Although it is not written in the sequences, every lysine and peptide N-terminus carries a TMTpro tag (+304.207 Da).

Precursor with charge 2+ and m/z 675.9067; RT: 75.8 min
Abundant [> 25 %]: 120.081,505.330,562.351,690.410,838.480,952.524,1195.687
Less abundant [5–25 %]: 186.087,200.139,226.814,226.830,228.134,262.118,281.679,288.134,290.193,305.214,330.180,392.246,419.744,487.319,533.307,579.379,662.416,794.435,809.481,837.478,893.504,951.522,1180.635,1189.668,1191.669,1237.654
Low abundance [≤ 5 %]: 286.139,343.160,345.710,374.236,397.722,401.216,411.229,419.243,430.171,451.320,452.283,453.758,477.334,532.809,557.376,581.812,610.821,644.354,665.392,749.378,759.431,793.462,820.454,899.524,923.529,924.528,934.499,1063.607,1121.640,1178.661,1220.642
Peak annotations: 557.376 -> y5 | 899.524 -> y8 | 452.283 -> b1 | 665.392 -> b3 | 794.435 -> b4 | 893.504 -> b5 | 1063.607 -> b7 | 120.081 -> immonium F | 305.214 -> intact tag
Peptide: FNVEVVAIR
Assignment confidence: 90%
Other contenders: none close
Modified residues: only the fixed ones | Chemical formula: C56[13C]7H104N14[15N]2O16 | Bonds covered: 5 of 8 | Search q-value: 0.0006 | Measured neutral mass: 1349.799 Da | Order not fixed by the main ion series: N2-V3, V6-A7, I8-R9

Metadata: Proteolytic enzyme: trypsin. Mass spectrometer: Orbitrap Fusion Lumos.